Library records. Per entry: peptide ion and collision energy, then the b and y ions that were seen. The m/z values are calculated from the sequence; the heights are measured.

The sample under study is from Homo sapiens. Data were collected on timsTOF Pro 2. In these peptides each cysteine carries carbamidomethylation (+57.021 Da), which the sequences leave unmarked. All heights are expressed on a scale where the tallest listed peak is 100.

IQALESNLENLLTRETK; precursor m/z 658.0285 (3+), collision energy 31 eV
865.968 [100] "y15²⁺"
242.150 [49] "b2"
773.907 [34] "y13²⁺"
426.271 [34] "b4"
555.314 [30] "b5"
709.386 [29] "y12²⁺"
860.520 [29] "y7"
248.160 [29] "y2"
929.997 [26] "y16²⁺"
665.870 [25] "y11²⁺"
552.306 [25] "y9²⁺"
747.436 [25] "y6"
634.352 [24] "y5"
487.785 [23] "y8²⁺"
830.449 [22] "y14²⁺"
313.187 [19] "b3"
1103.605 [16] "y9"
974.563 [14] "y8"
533.304 [14] "y4"

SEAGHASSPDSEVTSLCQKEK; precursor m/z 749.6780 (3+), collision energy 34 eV
692.340 [100] "y5"
578.231 [65] "b12²⁺"
993.503 [63] "y8"
892.456 [47] "y7"
553.237 [45] "b6"
1092.572 [22] "y9"
727.301 [7] "b8"

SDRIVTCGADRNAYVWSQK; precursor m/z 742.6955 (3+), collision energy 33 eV
673.318 [100] "b12²⁺"
934.460 [73] "y16²⁺"
708.836 [71] "b13²⁺"
1266.623 [70] "y10"
932.942 [64] "b16²⁺"
881.452 [57] "y7"
1040.487 [53] "b18²⁺"
790.368 [52] "b14²⁺"
362.203 [50] "y3"
976.458 [50] "b17²⁺"
832.398 [49] "b7"
1337.660 [40] "y11"
359.167 [39] "b3"

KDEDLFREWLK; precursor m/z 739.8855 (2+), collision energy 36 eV
446.276 [100] "y3"
1350.669 [62] "y10"
991.572 [58] "y7"
373.172 [54] "b3"
731.420 [51] "y5"
1033.495 [45] "b8"
575.319 [38] "y4"
601.283 [32] "b5"
1332.658 [32] "b10"
488.199 [30] "b4"
878.488 [26] "y6"
904.452 [24] "b7"
1106.599 [16] "y8"
1219.574 [5] "b9"

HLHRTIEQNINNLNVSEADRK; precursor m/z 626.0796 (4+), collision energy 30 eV
618.321 [100] "y5"
678.860 [74] "b11²⁺"
918.464 [69] "y8"
705.353 [67] "y6"
735.882 [63] "b12²⁺"
792.424 [56] "b13²⁺"
402.714 [52] "y7²⁺"
418.241 [47] "y3"
459.736 [45] "y8²⁺"
804.421 [41] "y7"
508.275 [40] "b8²⁺"
565.297 [39] "b9²⁺"
353.180 [39] "y6²⁺"
898.979 [37] "b15²⁺"
544.310 [36] "b4"
621.839 [36] "b10²⁺"
743.884 [33] "y13²⁺"
630.321 [24] "y11²⁺"
489.278 [24] "y4"
849.445 [22] "b14²⁺"
1145.591 [16] "y10"
516.278 [9] "y9²⁺"
1031.548 [9] "y9"

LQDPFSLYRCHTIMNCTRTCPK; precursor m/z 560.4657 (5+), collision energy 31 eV
917.918 [100] "y14²⁺"
584.257 [85] "y9²⁺"
518.737 [84] "y8²⁺"
1055.992 [84] "y16²⁺"
640.799 [79] "y10²⁺"
560.793 [69] "b9²⁺"
759.852 [69] "y12²⁺"
759.862 [68] "b12²⁺"
1099.508 [67] "y17²⁺"
839.868 [62] "y13²⁺"
242.150 [61] "b2"
640.808 [61] "b10²⁺"
1036.466 [61] "y8"
357.177 [60] "b3"
691.323 [56] "y11²⁺"
816.404 [56] "b13²⁺"
661.345 [51] "y5"
1173.042 [45] "y18²⁺"
1167.507 [38] "y9"
762.393 [37] "y6"
922.423 [29] "y7"
505.244 [20] "y4"

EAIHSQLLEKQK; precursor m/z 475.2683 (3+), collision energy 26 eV
645.393 [100] "y5"
555.817 [54] "y9²⁺"
403.266 [38] "y3"
532.309 [35] "y4"
647.878 [35] "y11²⁺"
379.742 [31] "y6²⁺"
666.321 [29] "b6"
323.200 [27] "y5²⁺"
487.287 [24] "y8²⁺"
779.405 [22] "b7"
575.317 [22] "b10²⁺"
511.269 [21] "b9²⁺"
275.171 [21] "y2"
390.206 [21] "b7²⁺"
446.748 [20] "b8²⁺"
612.359 [20] "y10²⁺"
639.346 [19] "b11²⁺"
1021.531 [19] "b9"
892.489 [18] "b8"
758.477 [18] "y6"
443.771 [17] "y7²⁺"
973.568 [16] "y8"
451.230 [5] "b4"

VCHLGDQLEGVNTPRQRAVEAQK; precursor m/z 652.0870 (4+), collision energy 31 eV
777.429 [100] "y14²⁺"
462.224 [57] "b8²⁺"
923.440 [41] "b8"
682.298 [38] "b6"
510.249 [29] "b4"
810.356 [25] "b7"
1048.546 [12] "y19²⁺"

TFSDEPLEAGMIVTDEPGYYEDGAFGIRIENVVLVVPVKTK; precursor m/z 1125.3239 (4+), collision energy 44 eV
1554.816 [100] "y28²⁺"
1382.258 [94] "y25²⁺"
991.612 [80] "y18²⁺"
1223.689 [72] "y22²⁺"
790.362 [67] "b7"
919.404 [62] "b8"
572.377 [60] "y5"
956.093 [54] "y17²⁺"
1504.292 [54] "y27²⁺"
770.513 [50] "y7"
451.182 [48] "b4"
1333.731 [48] "y24²⁺"
1291.588 [44] "b12"
1178.503 [42] "b11"
580.225 [37] "b5"
1077.636 [25] "y20²⁺"
990.441 [21] "b9"

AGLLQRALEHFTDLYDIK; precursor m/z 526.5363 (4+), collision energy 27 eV
260.197 [100] "y2"
507.761 [96] "y8²⁺"
810.923 [80] "y13²⁺"
726.883 [66] "b13²⁺"
931.494 [58] "y15²⁺"
867.446 [55] "y7"
952.557 [50] "b9"
1014.514 [32] "y8"

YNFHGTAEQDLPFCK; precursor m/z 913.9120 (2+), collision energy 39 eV
551.265 [100] "y4"
307.143 [94] "y2"
425.182 [81] "b3"
664.349 [71] "y5"
779.376 [71] "y6"
1265.583 [58] "y11"
920.390 [56] "b8"
1048.448 [56] "b9"
1373.612 [55] "b12"
1208.562 [52] "y10"
1520.680 [43] "b13"
562.241 [39] "b4"
1163.475 [32] "b10"
1276.559 [29] "b11"
1107.514 [20] "y9"
791.347 [18] "b7"

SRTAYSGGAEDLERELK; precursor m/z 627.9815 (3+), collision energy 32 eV
516.272 [100] "y8²⁺"
551.791 [95] "y9²⁺"
902.494 [89] "y7"
451.751 [80] "y7²⁺"
604.781 [79] "b12²⁺"
780.363 [70] "b8"
769.378 [66] "y14²⁺"
787.467 [65] "y6"
868.416 [63] "b16²⁺"
652.328 [62] "y12²⁺"
394.237 [58] "y6²⁺"
244.140 [57] "b2"
426.204 [55] "b9²⁺"
666.321 [55] "b6"
851.401 [52] "b9"
747.353 [48] "b14²⁺"
674.383 [48] "y5"
733.860 [48] "y13²⁺"
260.197 [47] "y2"
580.301 [47] "y10²⁺"
416.225 [47] "b4"
362.175 [46] "b7²⁺"
723.342 [40] "b7"
980.443 [38] "b10"
1095.470 [37] "b11"
545.341 [35] "y4"
819.902 [34] "y15²⁺"
1102.574 [33] "y9"
1303.649 [33] "y12"
811.874 [31] "b15²⁺"
579.289 [28] "b5"
1216.617 [28] "y11"
1031.537 [28] "y8"

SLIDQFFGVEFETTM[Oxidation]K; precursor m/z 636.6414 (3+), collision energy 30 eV
625.286 [100] "y5"
496.244 [95] "y4"
294.148 [89] "y2"
602.781 [75] "y10²⁺"
772.355 [63] "y6"
901.397 [57] "y7"
797.858 [40] "y13²⁺"
851.430 [35] "b7"
908.451 [34] "b8"
1007.520 [31] "b9"

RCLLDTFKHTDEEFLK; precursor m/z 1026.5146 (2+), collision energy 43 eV
658.334 [100] "b5"
407.265 [90] "y3"
1018.484 [76] "y8"
780.377 [63] "y6"
1394.695 [31] "y11"
665.350 [29] "y5"
1034.545 [25] "b8"